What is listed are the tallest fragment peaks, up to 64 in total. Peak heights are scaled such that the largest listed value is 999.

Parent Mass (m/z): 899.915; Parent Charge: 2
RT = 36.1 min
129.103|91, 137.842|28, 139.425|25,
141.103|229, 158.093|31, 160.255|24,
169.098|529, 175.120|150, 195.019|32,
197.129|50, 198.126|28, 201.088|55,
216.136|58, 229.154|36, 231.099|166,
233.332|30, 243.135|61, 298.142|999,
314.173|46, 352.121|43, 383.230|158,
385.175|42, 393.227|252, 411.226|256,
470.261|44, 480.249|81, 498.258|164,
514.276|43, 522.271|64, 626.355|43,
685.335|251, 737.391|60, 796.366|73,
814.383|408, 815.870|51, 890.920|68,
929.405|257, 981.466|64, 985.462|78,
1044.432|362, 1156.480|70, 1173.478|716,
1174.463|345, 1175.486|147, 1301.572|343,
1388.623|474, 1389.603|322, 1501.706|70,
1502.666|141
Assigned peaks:
  175.120 y1 +R
  393.227 y3 +AF
  522.271 y4 +E
  685.335 y5 +Y
  814.383 y6 +E
  929.405 y7 +D
  1044.432 y8 +D
  1173.478 y9 +E
  1301.572 y10 +K
  815.870 y13^2+ +ELS
  169.098 b2 +PA
  298.142 b3 +E
  411.226 b4 +L
  498.258 b5 +S
  626.355 b6 +K
  985.462 b9 +EDD
  158.093 y1-NH3
  796.366 y6-H2O
  480.249 b5-H2O
  737.391 b7-H2O
  141.103 a2
  383.230 a4
  470.261 a5
  198.126 int(SK-H2O)
  201.088 int(AE)
  216.136 int(SK)
  243.135 int(EL)
  314.173 int(AEL)
Peptide candidates: {"PAELSKEDDEYEAFR": "high, 99%"}
Explained intensity: 72% | Cleavages seen: 12 of 14 | Protein: SURP and G-patch domain-containing protein 1 (SUGP1, Q8IWZ8) | Residues: 609-623 | Order taken from the database: P1-A2, A13-F14

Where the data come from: The sample derives from Homo sapiens. enzyme=trypsin. Note that fragmentation was by HCD.